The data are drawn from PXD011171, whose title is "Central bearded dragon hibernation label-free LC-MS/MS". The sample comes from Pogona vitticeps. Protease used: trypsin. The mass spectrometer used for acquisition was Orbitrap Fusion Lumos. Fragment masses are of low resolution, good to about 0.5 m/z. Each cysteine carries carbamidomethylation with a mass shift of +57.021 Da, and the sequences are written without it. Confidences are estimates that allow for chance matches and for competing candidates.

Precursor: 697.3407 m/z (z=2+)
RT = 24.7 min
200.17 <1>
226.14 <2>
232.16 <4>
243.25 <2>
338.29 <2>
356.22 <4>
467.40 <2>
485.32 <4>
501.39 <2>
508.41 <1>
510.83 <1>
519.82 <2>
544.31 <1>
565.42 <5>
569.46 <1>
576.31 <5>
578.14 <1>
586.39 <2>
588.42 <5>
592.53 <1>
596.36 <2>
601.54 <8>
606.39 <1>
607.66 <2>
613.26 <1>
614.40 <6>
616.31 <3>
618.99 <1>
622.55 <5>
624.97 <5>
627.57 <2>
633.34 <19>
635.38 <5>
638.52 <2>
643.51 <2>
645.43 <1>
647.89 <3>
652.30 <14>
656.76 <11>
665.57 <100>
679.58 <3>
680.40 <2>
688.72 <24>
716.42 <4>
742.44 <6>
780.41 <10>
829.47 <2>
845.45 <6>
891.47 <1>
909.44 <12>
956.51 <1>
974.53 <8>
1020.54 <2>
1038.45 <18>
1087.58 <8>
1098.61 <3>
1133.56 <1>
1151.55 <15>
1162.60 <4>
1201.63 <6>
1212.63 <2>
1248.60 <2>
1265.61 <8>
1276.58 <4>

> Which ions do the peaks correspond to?
- y_2, 232.16
- y_5, 565.42
- y_6, 652.30
- y_7, 780.41
- y_8, 909.44
- y_9, 1038.45
- y_10, 1151.55
- y_10(2+), 576.31
- y_11, 1265.61
- y_11(2+), 633.34
- b_2, 243.25
- b_3, 356.22
- b_4, 485.32
- b_5, 614.40
- b_6, 742.44
- b_7, 829.47
- b_10, 1162.60
- y_6-NH3, 635.38
- b_2-NH3, 226.14
- b_4-H2O, 467.40
- b_11-H2O, 1201.63

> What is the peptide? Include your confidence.
KNIEEKSGM(+15.99)EGR
Certainty: 0.99

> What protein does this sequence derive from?
Troponin I, fast skeletal muscle (TNNI2, A0ABM5F8N1), residues 185 to 196.

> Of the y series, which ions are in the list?
y2, y5, y6, y7, y8, y9, y10 and y11.

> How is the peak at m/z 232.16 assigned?
The ion observed at m/z 232.16 is y_2. It represents the last 2 residues (GR), charge 1+.

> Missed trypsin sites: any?
2 missed, following K1 and K6.